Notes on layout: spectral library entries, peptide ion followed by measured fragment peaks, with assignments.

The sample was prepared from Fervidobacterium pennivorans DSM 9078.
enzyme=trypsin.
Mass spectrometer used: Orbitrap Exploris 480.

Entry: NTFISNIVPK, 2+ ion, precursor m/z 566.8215
120.081;100 [imm(F)] 129.102;34 [y1-H2O] 136.075;67 143.082;14 147.113;13 [y1] 159.091;12 171.076;12 175.119;24
187.144;24 188.102;28 [a2] 198.087;11 [b2-H2O] 215.139;18 216.097;25 [b2] 226.559;67 228.134;12 231.170;11
233.164;12 237.125;12 244.165;56 [y2] 315.166;19 [internal ISN] 343.236;10 [y3] 403.699;19 456.296;20 475.225;15
506.271;12 557.340;13 657.389;17 [y6] 658.384;43 663.284;17 669.334;29 733.396;29 770.479;15 [y7]
776.367;10 806.391;19 832.467;30 874.495;12 902.476;18 903.504;31 917.548;12 [y8] 919.472;16
ID confidence: secure

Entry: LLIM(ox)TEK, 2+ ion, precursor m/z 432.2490
120.080;33 129.066;8 129.102;56 [y1-H2O] 130.086;23 [y1-NH3] 136.075;23 147.112;50 [y1] 167.081;14 169.060;11
175.118;37 195.076;26 199.180;100 [a2] 207.113;10 208.953;10 210.949;16 215.139;8 226.552;45
227.175;29 [b2] 259.073;23 260.197;9 261.127;10 344.163;8 347.229;16 361.026;9 362.025;17
377.201;24 [y3] 391.720;17 416.258;9 423.721;22 458.262;8 460.237;15 [y4-CH4SO] 476.270;18 524.235;30 [y4]
563.323;11 573.323;51 [y5-CH4SO] 589.356;21 637.321;67 [y5] 678.357;18 686.406;24 [y6-CH4SO] 733.401;8 750.408;34 [y6]
ID confidence: secure

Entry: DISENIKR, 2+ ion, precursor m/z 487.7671
129.102;27 130.086;8 141.102;3 147.113;10 156.102;4 165.069;6 175.119;18 [y1] 183.113;4
189.086;3 [internal SE-CO] 200.139;2 201.123;100 [a2] 209.104;4 212.103;2 217.081;3 [internal SE] 226.542;6 229.118;12 [b2]
243.628;2 276.102;3 278.154;3 286.187;2 [y2-NH3] 303.214;4 [y2] 316.151;2 [b3] 331.122;3 [internal SEN] 338.146;2
347.139;2 349.190;5 373.712;18 [y6++] 416.300;3 [y3] 430.255;4 [y7++] 513.315;2 [y4-NH3] 530.341;14 [y4] 556.754;2
615.293;5 659.383;12 [y5] 728.392;6 729.391;7 [y6-NH3] 734.426;5 746.415;79 [y6] 857.415;2 986.462;4
ID confidence: secure

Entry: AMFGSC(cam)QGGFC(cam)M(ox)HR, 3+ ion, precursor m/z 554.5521
120.081;72 [imm(F)] 127.087;100 129.066;8 129.102;37 133.043;21 [imm(C(cam))] 136.075;35 147.113;8 175.090;54 [a2]
175.119;25 [y1] 186.088;9 203.084;16 [b2] 205.098;9 226.559;40 229.157;10 255.145;36 272.175;10
276.103;9 282.182;7 312.179;8 [y2] 354.222;8 384.151;21 437.261;10 442.242;23 455.196;9
496.204;10 [y8-NH3++] 498.776;7 527.331;83 619.247;9 [y4] 628.749;7 656.749;17 [y11++] 698.801;7 730.803;8
753.422;8 759.344;8 809.415;9 816.357;29 [y7-CH4SO] 868.442;11 880.356;31 [y7] 944.436;11 1008.408;8 [y8]
ID confidence: secure